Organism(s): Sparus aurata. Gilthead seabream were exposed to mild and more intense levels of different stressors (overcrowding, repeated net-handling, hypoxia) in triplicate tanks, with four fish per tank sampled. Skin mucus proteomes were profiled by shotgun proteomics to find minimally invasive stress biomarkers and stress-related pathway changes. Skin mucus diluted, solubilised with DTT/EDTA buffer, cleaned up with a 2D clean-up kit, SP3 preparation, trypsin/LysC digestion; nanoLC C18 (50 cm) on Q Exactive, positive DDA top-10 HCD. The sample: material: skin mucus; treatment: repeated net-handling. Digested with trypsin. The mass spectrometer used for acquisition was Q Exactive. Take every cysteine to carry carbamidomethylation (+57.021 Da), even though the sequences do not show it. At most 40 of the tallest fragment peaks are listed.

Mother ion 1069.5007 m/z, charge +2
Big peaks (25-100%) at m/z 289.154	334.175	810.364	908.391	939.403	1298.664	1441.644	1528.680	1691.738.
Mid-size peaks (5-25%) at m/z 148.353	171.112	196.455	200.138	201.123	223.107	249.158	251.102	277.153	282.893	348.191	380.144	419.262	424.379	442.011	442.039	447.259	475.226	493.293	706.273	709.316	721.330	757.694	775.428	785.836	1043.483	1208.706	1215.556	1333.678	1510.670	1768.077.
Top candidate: VAYIYSPEYIETCDSLSK
Posterior probability: 99%
Close rivals: -
Bond coverage: 9 of 17 | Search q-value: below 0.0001 | Protein match: Histone deacetylase 8 (HDAC8, A0A671VF25) | Precursor neutral mass: 2136.987 Da | Residues whose order the peaks leave open: V1-A2, P7-E8, Y9-I10, C13-K18
Peak identities:
b2: 171.11
internal SL: 201.12
internal YS-CO: 223.11
internal YI-CO: 249.16
internal YS: 251.10
internal YI: 277.15
b3: 334.18
internal AYI: 348.19
a4: 419.26
b4: 447.26
y6: 709.32
y12^2: 721.33
y7: 810.36
y8: 939.40
y10: 1215.56
y12: 1441.64
y13-H2O: 1510.67
y13: 1528.68
y14: 1691.74